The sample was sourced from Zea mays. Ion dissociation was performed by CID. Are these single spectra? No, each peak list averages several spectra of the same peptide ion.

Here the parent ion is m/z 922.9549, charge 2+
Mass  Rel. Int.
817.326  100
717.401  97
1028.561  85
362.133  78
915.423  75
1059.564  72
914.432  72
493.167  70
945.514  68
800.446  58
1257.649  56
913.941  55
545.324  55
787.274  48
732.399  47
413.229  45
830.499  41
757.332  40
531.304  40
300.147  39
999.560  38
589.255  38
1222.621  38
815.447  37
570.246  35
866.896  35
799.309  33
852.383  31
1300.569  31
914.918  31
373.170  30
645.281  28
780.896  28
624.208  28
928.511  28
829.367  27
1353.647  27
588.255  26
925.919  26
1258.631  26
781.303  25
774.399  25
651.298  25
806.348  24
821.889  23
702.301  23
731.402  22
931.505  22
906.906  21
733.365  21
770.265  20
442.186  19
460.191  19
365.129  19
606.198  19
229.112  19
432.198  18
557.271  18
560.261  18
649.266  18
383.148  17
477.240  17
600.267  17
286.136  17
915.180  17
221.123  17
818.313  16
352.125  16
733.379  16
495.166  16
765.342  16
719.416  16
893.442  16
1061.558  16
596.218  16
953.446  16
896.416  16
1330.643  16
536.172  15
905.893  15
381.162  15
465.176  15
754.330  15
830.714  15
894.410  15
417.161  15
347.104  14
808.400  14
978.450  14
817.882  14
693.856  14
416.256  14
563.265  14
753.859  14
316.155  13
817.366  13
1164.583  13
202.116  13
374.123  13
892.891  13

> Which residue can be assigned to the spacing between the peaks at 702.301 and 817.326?
Observed 115.025, residue mass 115.027, matched to aspartate (D).

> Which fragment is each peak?
545.32 y5+, 731.40 y6+ +W, 931.51 y8+ +SL, 1028.56 y9+ +P, 1257.65 y12+ +GGD, 286.14 b3+ +LGD, 373.17 b4+ +S, 460.19 b5+ +S, 588.26 b6+ +Q, 645.28 b7+ +G, 702.30 b8+ +G, 817.33 b9+ +D, 1300.57 b13+, 829.37 y16-NH3++, 442.19 b5-H2O+, 570.25 b6-H2O+, 799.31 b9-H2O+, 560.26 a6+, 913.94 prec-H2O++, 914.43 prec-NH3++, 1258.63 y12+ M+1

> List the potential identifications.
1. LGDSSQGGDPSLWGDLLK (firm)

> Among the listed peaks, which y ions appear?
y5, y6, y8, y9 and y12.

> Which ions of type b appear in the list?
b3, b4, b5, b6, b7, b8, b9 and b13.

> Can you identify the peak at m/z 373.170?
Peak at m/z 373.170, assigned b4+: the first 4 residues (LGDS), charge 1+.